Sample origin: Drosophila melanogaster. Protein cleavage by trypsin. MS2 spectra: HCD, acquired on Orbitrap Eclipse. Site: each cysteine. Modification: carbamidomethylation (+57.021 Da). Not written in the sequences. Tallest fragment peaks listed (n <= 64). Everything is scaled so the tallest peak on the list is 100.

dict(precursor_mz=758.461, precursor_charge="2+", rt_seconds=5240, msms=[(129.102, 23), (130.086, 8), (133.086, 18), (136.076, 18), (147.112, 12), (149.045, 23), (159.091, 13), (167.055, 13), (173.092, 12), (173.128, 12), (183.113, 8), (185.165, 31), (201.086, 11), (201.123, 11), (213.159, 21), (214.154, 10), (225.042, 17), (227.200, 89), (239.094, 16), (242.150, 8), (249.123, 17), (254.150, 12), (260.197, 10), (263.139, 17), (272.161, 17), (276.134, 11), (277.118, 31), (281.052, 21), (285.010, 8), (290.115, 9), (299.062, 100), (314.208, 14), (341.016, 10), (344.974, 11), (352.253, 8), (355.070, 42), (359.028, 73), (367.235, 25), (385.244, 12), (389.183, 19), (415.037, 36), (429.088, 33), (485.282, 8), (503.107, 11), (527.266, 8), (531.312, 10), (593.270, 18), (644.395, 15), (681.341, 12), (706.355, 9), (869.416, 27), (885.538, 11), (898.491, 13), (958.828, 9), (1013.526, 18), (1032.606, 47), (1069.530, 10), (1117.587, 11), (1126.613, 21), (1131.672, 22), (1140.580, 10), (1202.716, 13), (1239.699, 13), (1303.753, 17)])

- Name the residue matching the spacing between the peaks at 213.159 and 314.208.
  A residue mass of 101.048, that of threonine (T), matches the observed gap of 101.049.

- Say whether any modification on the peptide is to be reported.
  Yes (deamidation on Q12).

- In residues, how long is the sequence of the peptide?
  It has 14 residues.

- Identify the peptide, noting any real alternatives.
    LVTAVFQILAAQ(deam)LK (prob. 95%)

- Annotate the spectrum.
  m/z 147.112: y1
m/z 260.197: y2
m/z 531.312: y5
m/z 644.395: y6
m/z 885.538: y8
m/z 1032.606: y9
m/z 1131.672: y10
m/z 1202.716: y11
m/z 1303.753: y12
m/z 213.159: b2
m/z 314.208: b3
m/z 385.244: b4
m/z 129.102: y1-H2O
m/z 130.086: y1-NH3
m/z 367.235: b4-H2O
m/z 1239.699: b12-NH3
m/z 185.165: a2
m/z 254.150: int(VTA-H2O)
m/z 272.161: int(VTA)

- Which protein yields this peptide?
  Myb-binding protein 1A (Mybbp1A, Q9W5E4), residues 200 to 213 (shared; other genes: 1).

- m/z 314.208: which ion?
  m/z 314.208 is labelled b3, which refers to the first 3 residues (LVT), charge 1+.

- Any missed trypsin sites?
  No missed cleavages.

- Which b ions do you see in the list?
  b2, b3 and b4.